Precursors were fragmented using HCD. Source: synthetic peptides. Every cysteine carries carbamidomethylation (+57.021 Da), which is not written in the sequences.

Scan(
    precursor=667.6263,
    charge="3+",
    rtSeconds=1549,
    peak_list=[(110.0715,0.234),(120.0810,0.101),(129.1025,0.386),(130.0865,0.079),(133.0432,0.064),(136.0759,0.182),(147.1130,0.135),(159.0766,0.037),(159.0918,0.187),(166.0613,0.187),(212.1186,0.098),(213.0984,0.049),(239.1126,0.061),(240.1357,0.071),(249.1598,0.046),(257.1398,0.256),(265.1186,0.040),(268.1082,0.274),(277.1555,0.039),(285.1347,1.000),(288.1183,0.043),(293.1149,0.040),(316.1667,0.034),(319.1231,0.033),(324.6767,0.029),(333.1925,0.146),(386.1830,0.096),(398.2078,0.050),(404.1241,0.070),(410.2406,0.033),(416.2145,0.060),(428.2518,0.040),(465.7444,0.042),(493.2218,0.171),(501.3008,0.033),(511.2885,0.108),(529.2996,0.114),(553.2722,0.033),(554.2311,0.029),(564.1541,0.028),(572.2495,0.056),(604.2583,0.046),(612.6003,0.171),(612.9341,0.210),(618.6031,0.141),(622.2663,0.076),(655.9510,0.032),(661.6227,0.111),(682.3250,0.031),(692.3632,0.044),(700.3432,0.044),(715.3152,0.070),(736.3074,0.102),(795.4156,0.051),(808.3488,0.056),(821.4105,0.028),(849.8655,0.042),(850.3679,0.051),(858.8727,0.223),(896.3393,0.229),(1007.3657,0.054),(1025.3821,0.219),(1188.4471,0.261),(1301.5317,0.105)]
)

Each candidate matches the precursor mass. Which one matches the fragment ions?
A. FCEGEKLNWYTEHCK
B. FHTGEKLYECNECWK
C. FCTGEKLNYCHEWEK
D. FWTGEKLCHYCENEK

Answer: B

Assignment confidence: 0.99
Assignments: 110.07 -> imm(H); 120.08 -> imm(F); 129.10 -> y1-H2O; 130.09 -> y1-NH3; 133.04 -> imm(C(cam)); 136.08 -> imm(Y); 147.11 -> y1; 159.08 -> TG internal; 159.09 -> imm(W); 213.10 -> b4-H2O^2; 239.11 -> HT internal; 249.16 -> LY-CO internal; 257.14 -> a2; 265.12 -> YE-CO internal; 277.16 -> LY internal; 285.13 -> b2; 288.12 -> TGE internal; 293.11 -> YE internal; 316.17 -> y2-NH3; 333.19 -> y2; 386.18 -> b3; 398.21 -> b7-H2O^2; 404.12 -> ECN internal; 416.21 -> TGEK internal; 428.25 -> GEKL internal; 493.22 -> y3; 553.27 -> b9^2; 554.23 -> b5-H2O; 564.15 -> CNEC internal; 572.25 -> b5; 604.26 -> y4-H2O; 618.60 -> y14^3; 622.27 -> y4; 661.62 -> precursor-H2O^3; 682.33 -> b6-H2O; 700.34 -> b6; 715.32 -> y10^2; 736.31 -> y5; 795.42 -> b7-H2O; 808.35 -> y12^2; 849.87 -> y13-H2O^2; 850.37 -> y13-H2O^2 13C; 858.87 -> y13^2; 896.34 -> y6; 1007.37 -> y7-H2O; 1025.38 -> y7; 1188.45 -> y8; 1301.53 -> y9